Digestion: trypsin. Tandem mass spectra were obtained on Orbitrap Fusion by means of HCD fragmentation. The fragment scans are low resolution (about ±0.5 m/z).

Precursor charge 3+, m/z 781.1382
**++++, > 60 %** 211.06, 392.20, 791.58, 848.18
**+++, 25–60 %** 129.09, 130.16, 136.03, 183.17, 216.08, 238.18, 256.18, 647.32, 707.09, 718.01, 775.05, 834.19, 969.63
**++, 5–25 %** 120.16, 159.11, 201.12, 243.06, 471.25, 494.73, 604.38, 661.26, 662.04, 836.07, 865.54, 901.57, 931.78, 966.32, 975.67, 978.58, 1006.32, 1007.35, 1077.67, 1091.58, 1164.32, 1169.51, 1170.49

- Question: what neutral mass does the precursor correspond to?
  M = (m/z − 1.00728) × 3 = 2340.393 Da.

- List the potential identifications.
  LRLSGKPLLLTELFLPASPLY
Match confidence: almost certain

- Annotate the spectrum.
  791.58: b14^2, 848.18: b15^2, 392.20: y3, 718.01: b13^2, 136.03: Y immonium, 775.05: p-H2O^3, 647.32: y6, 661.26: b12^2, 120.16: F immonium, 975.67: b18^2, 1091.58: b10, 865.54: b8, 978.58: b9